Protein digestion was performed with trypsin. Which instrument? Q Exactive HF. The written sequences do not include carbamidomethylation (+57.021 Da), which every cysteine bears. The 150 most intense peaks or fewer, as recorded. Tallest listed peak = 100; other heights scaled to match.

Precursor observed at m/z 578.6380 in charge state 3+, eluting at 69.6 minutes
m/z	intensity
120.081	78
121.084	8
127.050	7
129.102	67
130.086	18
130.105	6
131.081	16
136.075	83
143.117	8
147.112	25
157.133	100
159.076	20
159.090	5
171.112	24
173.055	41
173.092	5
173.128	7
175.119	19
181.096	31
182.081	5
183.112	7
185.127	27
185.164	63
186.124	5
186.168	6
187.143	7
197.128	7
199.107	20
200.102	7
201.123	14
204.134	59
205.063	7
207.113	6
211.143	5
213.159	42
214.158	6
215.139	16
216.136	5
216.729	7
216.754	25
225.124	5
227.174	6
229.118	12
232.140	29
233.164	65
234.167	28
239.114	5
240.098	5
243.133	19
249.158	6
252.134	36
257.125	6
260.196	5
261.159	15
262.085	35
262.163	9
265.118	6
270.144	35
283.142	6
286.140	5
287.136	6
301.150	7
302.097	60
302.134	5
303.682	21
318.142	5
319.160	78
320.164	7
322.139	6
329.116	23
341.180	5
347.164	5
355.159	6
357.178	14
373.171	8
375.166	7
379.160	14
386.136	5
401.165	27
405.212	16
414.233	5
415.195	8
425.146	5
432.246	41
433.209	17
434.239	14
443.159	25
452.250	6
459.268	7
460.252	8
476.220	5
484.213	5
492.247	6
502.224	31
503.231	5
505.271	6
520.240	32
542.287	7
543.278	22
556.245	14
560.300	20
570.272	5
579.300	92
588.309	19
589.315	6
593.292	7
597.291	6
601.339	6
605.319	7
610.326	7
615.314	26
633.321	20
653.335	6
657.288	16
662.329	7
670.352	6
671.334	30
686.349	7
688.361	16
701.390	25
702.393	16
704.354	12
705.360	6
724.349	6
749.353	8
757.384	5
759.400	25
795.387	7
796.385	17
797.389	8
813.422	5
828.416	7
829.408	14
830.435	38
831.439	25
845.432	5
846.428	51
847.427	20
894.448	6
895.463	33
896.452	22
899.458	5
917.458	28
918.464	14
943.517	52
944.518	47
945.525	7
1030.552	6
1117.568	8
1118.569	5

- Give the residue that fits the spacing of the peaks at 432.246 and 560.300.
  The residue mass of glutamine (Q) is 128.059, which matches the gap of 128.054.

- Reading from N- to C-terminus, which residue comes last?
  Lysine, written K.

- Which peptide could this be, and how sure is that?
    ALPTAYSIASAQQLN[Deamidated]GK - 99%

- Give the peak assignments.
  a2 = 157.133 | imm. Y = 136.075 | y3 = 319.160 | y1-H2O = 129.102 | y2 = 204.134 | y8 = 846.428 | y4 = 432.246 | PTA-H2O internal = 252.134 | PTA internal = 270.144 | PTAYS internal = 520.240 | y6-NH3 = 671.334 | y9 = 917.458 | b2 = 185.127 | y7 = 759.400 | y1 = 147.112 | y5-NH3 = 543.278 | y8 M+1 = 847.427 | PTAYSI internal = 633.321 | y5 = 560.300 | y1-NH3 = 130.086 | PTAY internal = 433.209 | y6 = 688.361 | y8-NH3 = 829.408 | QLN[Deamidated] internal = 357.178 | y9 M+1 = 918.464 | b7 = 704.354 | y11 = 1117.568 | SAQQ internal = 415.195 | y8-H2O = 828.416 | b7-H2O = 686.349 | y3-H2O = 301.150 | y3 M+1 = 320.164 | b7 M+1 = 705.360 | SAQ internal = 287.136 | AYS internal = 322.139 | y1-H2O M+1 = 130.105 | y10 = 1030.552 | y3-NH3 = 302.134 | y9-H2O = 899.458 | LN[Deamidated]G internal = 286.140 | y4-H2O = 414.233 | y2-H2O = 186.124 | y11 M+1 = 1118.569